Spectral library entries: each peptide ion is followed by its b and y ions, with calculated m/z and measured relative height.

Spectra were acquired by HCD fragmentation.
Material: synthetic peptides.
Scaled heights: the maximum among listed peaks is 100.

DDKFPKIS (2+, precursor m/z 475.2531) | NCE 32
[
(106.05 15) = y1
(219.13 38) = y2
(231.06 14) = b2
(347.23 17) = y3
(359.16 27) = b3
(360.23 21) = y6(2+)
(366.19 13) = b6(2+)
(417.74 20) = y7(2+)
(422.73 44) = b7(2+)
(444.28 71) = y4
(506.22 100) = b4
(591.35 50) = y5
(603.28 22) = b5
(719.45 9) = y6
(731.37 27) = b6
(844.46 4) = b7
]

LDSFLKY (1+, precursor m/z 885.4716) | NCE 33
[
(229.12 33) = b2
(310.18 100) = y2
(316.15 63) = b3
(423.26 26) = y3
(463.22 70) = b4
(570.33 6) = y4
(576.30 20) = b5
(657.36 21) = y5
(704.40 5) = b6
(772.39 5) = y6
]

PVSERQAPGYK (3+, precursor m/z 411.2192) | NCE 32
[
(147.11 48) = y1
(197.13 13) = b2
(232.63 2) = y4(2+)
(284.16 2) = b3
(310.18 19) = y2
(349.19 3) = b6(2+)
(367.20 9) = y3
(384.70 8) = b7(2+)
(410.23 6) = y7(2+)
(433.23 2) = b8(2+)
(461.74 6) = b9(2+)
(464.25 35) = y4
(474.75 5) = y8(2+)
(518.26 100) = y9(2+)
(535.29 5) = y5
(567.80 73) = y10(2+)
(569.30 2) = b5
(697.36 2) = b6
(768.40 7) = b7
(819.45 2) = y7
(922.47 15) = b9
(948.49 2) = y8
(1035.52 5) = y9
]

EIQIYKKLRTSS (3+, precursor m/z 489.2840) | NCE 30
[
(106.05 9) = y1
(243.13 5) = b2
(346.21 8) = y6(2+)
(371.19 2) = b3
(410.26 24) = y7(2+)
(450.23 11) = y4
(491.79 74) = y8(2+)
(548.33 82) = y9(2+)
(563.31 26) = y5
(612.36 100) = y10(2+)
(668.90 8) = y11(2+)
(691.41 30) = y6
(819.50 11) = y7
(982.57 9) = y8
]

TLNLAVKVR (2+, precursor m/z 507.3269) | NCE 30
[
(175.12 24) = y1
(215.14 53) = b2
(274.19 8) = y2
(286.70 6) = y5(2+)
(329.18 30) = b3
(343.24 7) = y6(2+)
(400.26 43) = y7(2+)
(402.28 21) = y3
(442.27 8) = b4
(456.80 12) = y8(2+)
(501.35 32) = y4
(513.30 6) = b5
(572.39 85) = y5
(612.37 3) = b6
(685.47 52) = y6
(799.51 100) = y7
]

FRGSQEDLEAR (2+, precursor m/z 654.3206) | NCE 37
[
(175.12 51) = y1
(246.16 100) = y2
(304.18 11) = b2
(375.20 7) = y3
(410.68 7) = b7(2+)
(448.23 4) = b4
(488.28 56) = y4
(576.29 7) = b5
(580.79 4) = y10(2+)
(603.31 13) = y5
(705.33 11) = b6
(732.35 11) = y6
(820.36 87) = b7
(860.41 7) = y7
(933.44 16) = b8
(947.44 9) = y8
(1004.46 49) = y9
(1062.49 36) = b9
(1133.52 4) = b10
]

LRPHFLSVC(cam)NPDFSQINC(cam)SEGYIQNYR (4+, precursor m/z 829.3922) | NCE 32
[
(175.12 14) = y1
(252.66 2) = b4(2+)
(270.19 18) = b2
(290.65 3) = y4(2+)
(326.19 10) = b5(2+)
(338.18 20) = y2
(347.19 8) = y5(2+)
(382.73 10) = b6(2+)
(426.25 16) = b7(2+)
(452.23 34) = y3
(475.78 9) = b8(2+)
(479.57 2) = b12(3+)
(504.30 14) = b4
(528.60 2) = b13(3+)
(555.80 16) = b9(2+)
(557.61 3) = b14(3+)
(580.28 79) = y4
(600.29 2) = b15(3+)
(612.82 52) = b10(2+)
(651.37 10) = b5
(661.35 4) = b11(2+)
(693.37 68) = y5
(718.86 68) = b12(2+)
(729.35 2) = b18(3+)
(764.46 17) = b6
(792.39 33) = b13(2+)
(835.91 22) = b14(2+)
(851.49 8) = b7
(856.43 29) = y6
(899.94 55) = b15(2+)
(912.43 2) = b23(3+)
(913.45 100) = y7
(950.56 20) = b8
(956.48 17) = b16(2+)
(1013.50 13) = b17(2+)
(1042.50 44) = y8
(1093.52 6) = b18(2+)
(1110.59 9) = b9
(1129.53 48) = y9
(1137.03 3) = b19(2+)
(1224.63 32) = b10
(1230.07 9) = b21(2+)
(1289.56 22) = y10
(1311.60 3) = b22(2+)
(1403.60 31) = y11
(1436.71 6) = b12
(1516.68 5) = y12
(1583.78 3) = b13
]

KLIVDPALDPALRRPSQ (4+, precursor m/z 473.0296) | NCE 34
[
(242.19 1) = b2
(333.71 2) = b6(2+)
(355.27 7) = b3
(440.92 6) = y12(3+)
(454.34 7) = b4
(462.77 100) = y8(2+)
(520.29 9) = y9(2+)
(569.37 28) = b5
(576.83 32) = y10(2+)
(612.35 17) = y11(2+)
(660.87 13) = y12(2+)
(666.42 2) = b6
(737.46 4) = b7
]

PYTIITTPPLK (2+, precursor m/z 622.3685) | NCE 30
[
(147.11 13) = y1
(260.20 6) = y2
(261.12 64) = b2
(357.25 7) = y3
(362.17 56) = b3
(454.30 100) = y4
(475.26 20) = b4
(555.35 18) = y5
(588.34 10) = b5
(656.40 39) = y6
(689.39 2) = b6
(769.48 55) = y7
(790.43 2) = b7
(882.57 27) = y8
(983.61 64) = y9
(1146.68 17) = y10
]

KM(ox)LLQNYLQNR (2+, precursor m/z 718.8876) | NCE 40
[
(175.12 65) = y1
(276.14 24) = b2
(289.16 28) = y2
(389.22 9) = b3
(417.22 38) = y3
(468.24 1) = y7(2+)
(502.31 3) = b4
(530.30 44) = y4
(693.37 43) = y5
(744.41 1) = b6
(807.41 72) = y6
(907.47 1) = b7
(935.47 100) = y7
(1048.55 76) = y8
(1161.64 63) = y9
]

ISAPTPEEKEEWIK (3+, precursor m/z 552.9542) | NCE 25
[
(147.11 3) = y1
(201.12 22) = b2
(260.20 1) = y2
(272.16 2) = b3
(446.28 1) = y3
(481.25 2) = y7(2+)
(594.30 27) = y9(2+)
(644.82 7) = y10(2+)
(693.35 83) = y11(2+)
(728.87 83) = y12(2+)
(772.39 100) = y13(2+)
(1187.59 6) = y9
]